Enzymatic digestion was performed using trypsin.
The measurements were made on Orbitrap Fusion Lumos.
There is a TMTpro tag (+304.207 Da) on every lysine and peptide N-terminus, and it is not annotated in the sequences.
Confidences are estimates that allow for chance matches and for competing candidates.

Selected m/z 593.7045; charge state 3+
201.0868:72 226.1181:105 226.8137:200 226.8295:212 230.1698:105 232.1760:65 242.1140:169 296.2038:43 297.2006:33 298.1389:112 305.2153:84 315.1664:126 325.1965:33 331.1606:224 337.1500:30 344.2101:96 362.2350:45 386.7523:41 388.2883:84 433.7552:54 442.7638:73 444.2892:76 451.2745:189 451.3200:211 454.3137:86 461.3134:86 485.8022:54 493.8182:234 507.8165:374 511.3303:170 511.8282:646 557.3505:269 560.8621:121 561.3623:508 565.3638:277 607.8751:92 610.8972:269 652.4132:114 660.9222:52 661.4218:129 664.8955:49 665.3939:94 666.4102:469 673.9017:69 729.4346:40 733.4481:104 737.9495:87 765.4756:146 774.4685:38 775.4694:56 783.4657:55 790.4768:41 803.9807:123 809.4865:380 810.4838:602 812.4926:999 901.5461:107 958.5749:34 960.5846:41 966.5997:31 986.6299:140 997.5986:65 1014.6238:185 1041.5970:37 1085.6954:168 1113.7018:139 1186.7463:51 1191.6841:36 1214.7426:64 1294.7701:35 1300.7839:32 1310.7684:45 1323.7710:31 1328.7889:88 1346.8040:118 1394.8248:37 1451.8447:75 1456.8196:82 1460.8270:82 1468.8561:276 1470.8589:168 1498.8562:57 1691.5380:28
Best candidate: RPEITLVTNK
Assignment confidence: firm, 99%
Modifications: only the fixed ones; Explained intensity: 32%; Bond coverage: 7 of 9; Measured neutral mass: 1778.092 Da; Order taken from the database: P2-E3, I4-T5
Peak assignments: y1 at 451.3200; y2 at 565.3638; y3 at 666.4102; y4 at 765.4756; b1 at 461.3134; b3²⁺ at 344.2101; b5 at 901.5461; b5²⁺ at 451.2745; b6 at 1014.6238; b6²⁺ at 507.8165; b7 at 1113.7018; b7²⁺ at 557.3505; b8 at 1214.7426; b8²⁺ at 607.8751; b9 at 1328.7889; b9²⁺ at 664.8955; y3-NH3²⁺ at 325.1965; y9-H2O at 1300.7839; b4-NH3 at 783.4657; b5-NH3²⁺ at 442.7638; b6-NH3 at 997.5986; b9-H2O at 1310.7684; a6 at 986.6299; a7 at 1085.6954; a8 at 1186.7463; int(VTN) at 315.1664; whole tag at 305.2153